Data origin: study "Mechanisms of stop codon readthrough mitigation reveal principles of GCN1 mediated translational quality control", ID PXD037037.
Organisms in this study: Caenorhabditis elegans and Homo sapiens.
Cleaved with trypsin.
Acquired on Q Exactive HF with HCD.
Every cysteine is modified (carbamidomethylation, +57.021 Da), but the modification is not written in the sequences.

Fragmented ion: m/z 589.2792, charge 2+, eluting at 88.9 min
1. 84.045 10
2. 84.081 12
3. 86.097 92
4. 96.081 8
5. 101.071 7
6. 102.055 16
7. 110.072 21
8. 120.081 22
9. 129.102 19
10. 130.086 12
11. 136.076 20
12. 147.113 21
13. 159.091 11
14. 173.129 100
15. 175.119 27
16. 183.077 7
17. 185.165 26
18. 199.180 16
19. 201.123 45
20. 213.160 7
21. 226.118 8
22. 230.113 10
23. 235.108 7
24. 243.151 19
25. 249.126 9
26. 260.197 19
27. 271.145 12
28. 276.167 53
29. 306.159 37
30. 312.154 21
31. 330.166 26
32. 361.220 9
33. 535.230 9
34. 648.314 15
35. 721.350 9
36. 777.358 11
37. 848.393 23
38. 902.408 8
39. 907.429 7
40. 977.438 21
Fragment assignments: 175.119 y1 +R, 306.159 y2 +M, 535.230 y4 +ND, 648.314 y5 +L, 777.358 y6 +E, 848.393 y7 +A, 977.438 y8 +E, 201.123 b2 +SL, 330.166 b3 +E, 312.154 b3-H2O, 173.129 a2, 84.045 immonium E-H2O, 86.097 immonium L/I, 102.055 immonium E
Putative IDs: {"SLEAELNDMR": "99%"}
Monoisotopic mass: 1176.5445 Da | Taxon: Caenorhabditis elegans | Residues the ladder does not order: S1-L2, N7-D8